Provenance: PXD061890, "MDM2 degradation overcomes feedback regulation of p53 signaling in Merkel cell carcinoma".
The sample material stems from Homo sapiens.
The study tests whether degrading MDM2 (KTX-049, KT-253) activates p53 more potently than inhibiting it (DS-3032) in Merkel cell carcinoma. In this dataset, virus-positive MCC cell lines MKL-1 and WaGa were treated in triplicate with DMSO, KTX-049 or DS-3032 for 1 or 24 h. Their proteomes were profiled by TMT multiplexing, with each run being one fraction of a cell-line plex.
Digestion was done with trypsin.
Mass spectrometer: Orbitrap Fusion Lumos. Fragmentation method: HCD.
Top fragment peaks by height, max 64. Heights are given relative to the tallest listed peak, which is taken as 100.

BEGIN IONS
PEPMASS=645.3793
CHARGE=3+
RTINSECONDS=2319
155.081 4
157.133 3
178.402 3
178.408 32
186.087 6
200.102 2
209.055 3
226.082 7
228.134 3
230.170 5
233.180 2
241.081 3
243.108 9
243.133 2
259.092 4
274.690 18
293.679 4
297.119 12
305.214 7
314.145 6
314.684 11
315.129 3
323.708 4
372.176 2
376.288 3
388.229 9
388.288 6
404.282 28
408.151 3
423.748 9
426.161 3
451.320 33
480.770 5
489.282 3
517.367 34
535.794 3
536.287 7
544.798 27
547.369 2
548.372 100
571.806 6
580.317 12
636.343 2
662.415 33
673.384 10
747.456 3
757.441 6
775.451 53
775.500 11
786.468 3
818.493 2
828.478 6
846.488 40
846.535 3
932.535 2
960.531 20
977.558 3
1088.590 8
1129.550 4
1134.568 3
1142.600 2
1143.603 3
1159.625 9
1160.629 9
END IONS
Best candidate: [+304.2071]-VLEEANQAINPK[+304.2071] (0.99)
Formula: C73[13C]14H146N18[15N]4O26
Calculated mass: 1933.1130 Da
Explained intensity: 71%
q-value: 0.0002
Protein match: Probable ATP-dependent RNA helicase DDX17 (DDX17, Q92841)
Protein positions: 536-547
Organism: Homo sapiens
Neutral mass: 1933.116 Da
Residues whose order the peaks leave open: none
Annotated peaks: internal AN 186.087, internal QA 200.102, internal IN 228.134, internal EE-H2O 241.081, internal NQ 243.108, internal LE 243.133, internal EE 259.092, y_2^2 274.690, internal EAN-H2O 297.119, intact tag 305.214, internal ANQ 314.145, internal EAN 315.129, internal LEE 372.176, a_1 376.288, b_1 404.282, y_1 451.320, b_2 517.367, y_2 548.372, y_9-NH3^2 636.343, y_3 662.415, a_4 747.456, b_4-H2O 757.441, b_4 775.451, y_4 775.500, a_5 818.493, b_5-H2O 828.478, b_5 846.488, y_5 846.535, a_6 932.535, b_6 960.531, b_7 1088.590, b_8-NH3 1142.600, b_8 1159.625, b_8 iso1 1160.629